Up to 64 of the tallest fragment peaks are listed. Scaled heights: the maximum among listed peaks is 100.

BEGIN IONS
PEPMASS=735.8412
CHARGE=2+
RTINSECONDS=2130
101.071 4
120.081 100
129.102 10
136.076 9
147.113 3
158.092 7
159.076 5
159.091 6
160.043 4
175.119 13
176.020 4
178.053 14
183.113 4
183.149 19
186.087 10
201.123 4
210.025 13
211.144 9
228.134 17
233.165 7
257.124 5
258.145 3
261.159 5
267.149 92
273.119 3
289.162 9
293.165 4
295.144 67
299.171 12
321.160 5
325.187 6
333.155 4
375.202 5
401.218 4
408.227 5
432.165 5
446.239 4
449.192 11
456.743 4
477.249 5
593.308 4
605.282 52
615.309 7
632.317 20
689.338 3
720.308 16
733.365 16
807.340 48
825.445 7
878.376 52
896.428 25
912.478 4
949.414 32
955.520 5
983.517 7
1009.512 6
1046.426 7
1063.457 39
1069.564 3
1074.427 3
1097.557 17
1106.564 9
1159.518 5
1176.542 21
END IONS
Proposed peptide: FFLNAASN(deam)GVC(cam)GGR
How sure: very high, 99%
Modified residues: deamidation on N8 and carbamidomethylation on C11
Elemental formula: C63H95N19O20S
Calculated monoisotopic mass: 1469.6721 Da
Precursor mass error: -2.9 ppm
Matched intensity: 72%
Backbone bonds with an ion: 10 of 13
Precursor neutral mass: 1469.668 Da
Residues the ladder does not order: G9-V10
Fragment assignments:
120.081,Imm-F
158.092,y1-NH3
159.076,internal AS
175.119,y1
186.087,internal NA
228.134,internal LN
233.165,internal FL-CO
257.124,internal NAA
261.159,internal FL
267.149,a2
289.162,y3
295.144,b2
299.171,internal LNA
375.202,internal FLN
408.227,b3
432.165,y4-NH3
446.239,internal FLNA
449.192,y4
593.308,b5
605.282,y6
720.308,y7
733.365,b7-H2O
807.340,y8
878.376,y9
949.414,y10
1046.426,y11-NH3
1063.457,y11
1159.518,y12-NH3
1176.542,y12

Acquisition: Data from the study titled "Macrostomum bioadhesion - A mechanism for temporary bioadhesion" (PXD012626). Sample from Macrostomum lignano. Sample details: strain: DV1; material: adhesive footprints. The digest was prepared with trypsin. Mass spectrometer: Q Exactive. Fragmentation method: HCD.